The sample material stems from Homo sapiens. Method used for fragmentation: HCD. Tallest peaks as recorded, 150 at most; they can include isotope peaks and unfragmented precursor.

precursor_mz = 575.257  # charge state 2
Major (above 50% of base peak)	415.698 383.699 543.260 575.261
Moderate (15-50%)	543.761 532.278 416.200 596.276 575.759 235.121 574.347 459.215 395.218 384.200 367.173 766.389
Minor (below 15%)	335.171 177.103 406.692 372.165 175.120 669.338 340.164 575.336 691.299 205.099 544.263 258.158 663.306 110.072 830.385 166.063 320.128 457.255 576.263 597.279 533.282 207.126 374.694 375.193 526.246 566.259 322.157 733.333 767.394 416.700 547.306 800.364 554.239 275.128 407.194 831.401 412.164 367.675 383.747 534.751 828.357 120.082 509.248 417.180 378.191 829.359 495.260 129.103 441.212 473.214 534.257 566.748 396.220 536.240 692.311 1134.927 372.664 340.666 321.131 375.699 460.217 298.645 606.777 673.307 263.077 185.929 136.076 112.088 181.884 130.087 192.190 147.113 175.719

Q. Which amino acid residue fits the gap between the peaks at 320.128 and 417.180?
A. Difference 97.052, in line with proline (P) (residue mass 97.053).

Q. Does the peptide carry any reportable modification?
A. Yes. On the peptide: oxidation on M8.

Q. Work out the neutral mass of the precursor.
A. It comes to 1148.499 Da, via (m/z − 1.00728) × 2.

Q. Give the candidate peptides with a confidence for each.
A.
#1 GFDPHHHM(ox)R, probability 0.99

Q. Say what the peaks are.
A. [(415.698, "y6 2+"), (383.699, "y6-CH4SO 2+"), (543.260, "precursor-CH4SO 2+"), (575.261, "precursor 2+"), (543.761, "precursor-CH4SO 2+ M+1"), (532.278, "y4-CH4SO"), (416.200, "y6 2+ M+1"), (596.276, "y4"), (575.759, "precursor 2+ M+1"), (459.215, "y3"), (395.218, "y3-CH4SO"), (384.200, "y6-CH4SO 2+ M+1"), (367.173, "y5 2+"), (766.389, "y6-CH4SO"), (335.171, "y5-CH4SO 2+"), (177.103, "a2"), (175.120, "y1"), (669.338, "y5-CH4SO"), (691.299, "b6"), (205.099, "b2"), (544.263, "precursor-CH4SO 2+ M+2"), (258.158, "y2-CH4SO"), (663.306, "a6"), (110.072, "imm. H"), (830.385, "y6"), (320.128, "b3"), (576.263, "precursor 2+ M+2"), (597.279, "y4 M+1"), (533.282, "y4-CH4SO M+1"), (526.246, "a5"), (566.259, "precursor-H2O 2+"), (322.157, "y2"), (733.333, "y5"), (767.394, "y6-CH4SO M+1"), (416.700, "y6 2+ M+2"), (800.364, "a7"), (554.239, "b5"), (367.675, "y5 2+ M+1"), (828.357, "b7"), (120.082, "imm. F"), (417.180, "b4"), (829.359, "b7 M+1"), (441.212, "y7-CH4SO 2+"), (473.214, "y7 2+"), (566.748, "precursor-NH3 2+"), (396.220, "y3-CH4SO M+1"), (321.131, "b3 M+1"), (460.217, "y3 M+1"), (298.645, "y4 2+"), (112.088, "imm. R-NH3")]

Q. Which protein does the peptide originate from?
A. Transducin-like enhancer protein 4 (TLE4, Q04727), residues 423 to 431.